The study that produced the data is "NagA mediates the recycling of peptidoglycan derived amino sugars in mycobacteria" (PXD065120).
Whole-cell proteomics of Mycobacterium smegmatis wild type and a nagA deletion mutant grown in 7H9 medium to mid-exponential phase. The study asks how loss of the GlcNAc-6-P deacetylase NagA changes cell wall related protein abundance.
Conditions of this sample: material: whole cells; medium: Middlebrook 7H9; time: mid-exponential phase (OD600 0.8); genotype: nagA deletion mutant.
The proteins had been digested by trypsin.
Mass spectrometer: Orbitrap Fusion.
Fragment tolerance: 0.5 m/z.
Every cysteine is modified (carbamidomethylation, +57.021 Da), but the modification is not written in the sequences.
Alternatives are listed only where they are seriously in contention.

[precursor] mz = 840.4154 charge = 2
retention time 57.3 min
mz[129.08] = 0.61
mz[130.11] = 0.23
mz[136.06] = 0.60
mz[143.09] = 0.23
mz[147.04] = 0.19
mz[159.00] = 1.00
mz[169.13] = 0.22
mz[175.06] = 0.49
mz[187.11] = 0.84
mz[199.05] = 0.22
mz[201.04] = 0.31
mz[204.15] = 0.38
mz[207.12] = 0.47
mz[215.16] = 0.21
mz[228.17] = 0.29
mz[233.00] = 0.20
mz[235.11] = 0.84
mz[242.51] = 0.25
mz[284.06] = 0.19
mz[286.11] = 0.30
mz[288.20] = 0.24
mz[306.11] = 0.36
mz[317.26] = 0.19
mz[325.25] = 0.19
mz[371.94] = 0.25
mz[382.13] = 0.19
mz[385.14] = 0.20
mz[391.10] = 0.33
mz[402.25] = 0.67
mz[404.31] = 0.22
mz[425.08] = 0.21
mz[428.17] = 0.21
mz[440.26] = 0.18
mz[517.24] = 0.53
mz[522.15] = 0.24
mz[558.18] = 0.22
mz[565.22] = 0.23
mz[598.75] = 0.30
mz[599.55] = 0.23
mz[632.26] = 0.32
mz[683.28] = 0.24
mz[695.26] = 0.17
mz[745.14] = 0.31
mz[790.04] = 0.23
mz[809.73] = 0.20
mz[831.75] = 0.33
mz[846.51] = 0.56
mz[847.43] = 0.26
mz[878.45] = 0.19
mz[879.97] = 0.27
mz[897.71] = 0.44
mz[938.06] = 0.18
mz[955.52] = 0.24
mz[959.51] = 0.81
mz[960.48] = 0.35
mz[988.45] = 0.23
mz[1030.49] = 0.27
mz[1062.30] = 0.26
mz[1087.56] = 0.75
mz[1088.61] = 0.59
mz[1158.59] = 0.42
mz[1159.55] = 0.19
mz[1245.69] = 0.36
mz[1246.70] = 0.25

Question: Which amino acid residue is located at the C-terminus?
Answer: Arginine, R.

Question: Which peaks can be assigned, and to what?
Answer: {"175.06": "y_1", "402.25": "y_4", "517.24": "y_5", "632.26": "y_6", "846.51": "y_8", "959.51": "y_9", "1087.56": "y_11", "1158.59": "y_12", "1245.69": "y_13", "235.11": "b_2", "306.11": "b_3", "522.15": "b_5", "385.14": "y_4-NH3", "288.20": "b_3-H2O", "207.12": "a_2", "565.22": "a_6", "1030.49": "y_10 or b_11-H2O", "831.75": "parent-H2O++", "847.43": "y_8 isotope", "960.48": "y_9 isotope", "1088.61": "y_11 isotope", "1159.55": "y_12 isotope", "1246.70": "y_13 isotope"}

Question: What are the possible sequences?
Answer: YAAESAGALTLDDGAVR (99%)

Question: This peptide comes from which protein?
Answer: Glutamate 5-kinase (proB, A0R148), residues 277 to 293.

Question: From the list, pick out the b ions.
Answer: b2, b3 and b5.